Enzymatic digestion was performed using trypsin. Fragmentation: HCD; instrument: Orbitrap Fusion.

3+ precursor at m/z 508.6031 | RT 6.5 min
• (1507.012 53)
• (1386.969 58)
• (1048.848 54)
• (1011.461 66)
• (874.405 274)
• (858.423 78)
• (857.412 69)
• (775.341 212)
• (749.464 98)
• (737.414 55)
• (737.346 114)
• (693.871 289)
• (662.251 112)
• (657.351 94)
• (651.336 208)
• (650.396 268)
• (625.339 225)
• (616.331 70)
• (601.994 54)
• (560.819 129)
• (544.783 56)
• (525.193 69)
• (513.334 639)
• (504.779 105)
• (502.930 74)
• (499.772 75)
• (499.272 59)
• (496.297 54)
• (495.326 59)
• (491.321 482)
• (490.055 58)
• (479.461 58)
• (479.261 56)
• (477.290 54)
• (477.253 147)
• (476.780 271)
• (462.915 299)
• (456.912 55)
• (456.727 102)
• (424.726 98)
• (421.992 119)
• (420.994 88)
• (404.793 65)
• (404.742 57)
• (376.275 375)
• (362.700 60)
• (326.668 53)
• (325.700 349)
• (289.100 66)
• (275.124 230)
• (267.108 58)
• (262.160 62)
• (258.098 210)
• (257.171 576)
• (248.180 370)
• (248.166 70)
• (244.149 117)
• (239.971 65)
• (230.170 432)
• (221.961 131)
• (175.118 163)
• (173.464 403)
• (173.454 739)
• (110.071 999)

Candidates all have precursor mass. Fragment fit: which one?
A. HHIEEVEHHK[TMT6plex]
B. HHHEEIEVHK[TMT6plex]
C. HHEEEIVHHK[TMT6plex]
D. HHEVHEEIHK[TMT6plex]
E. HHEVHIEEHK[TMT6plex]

C, that is, HHEEEIVHHK[TMT6plex]. The matched b and y ions number 10 for A, 7 for B, 16 for C, 8 for D and 8 for E.

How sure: 99%
Fragment annotation:
- y1, 376.275
- y2, 513.334
- y2²⁺, 257.171
- y3, 650.396
- y3²⁺, 325.700
- y4, 749.464
- y6²⁺, 496.297
- y7²⁺, 560.819
- y8²⁺, 625.339
- y9²⁺, 693.871
- y9³⁺, 462.915
- b2, 275.124
- b4²⁺, 267.108
- b5, 662.251
- b6, 775.341
- b7, 874.405
- b8, 1011.461
- y2-H2O, 495.326
- y8-H2O²⁺, 616.331
- parent-NH3³⁺, 502.930
- EIVH internal, 479.261
- HEEE internal, 525.193
- immonium H, 110.071
- intact tag, 230.170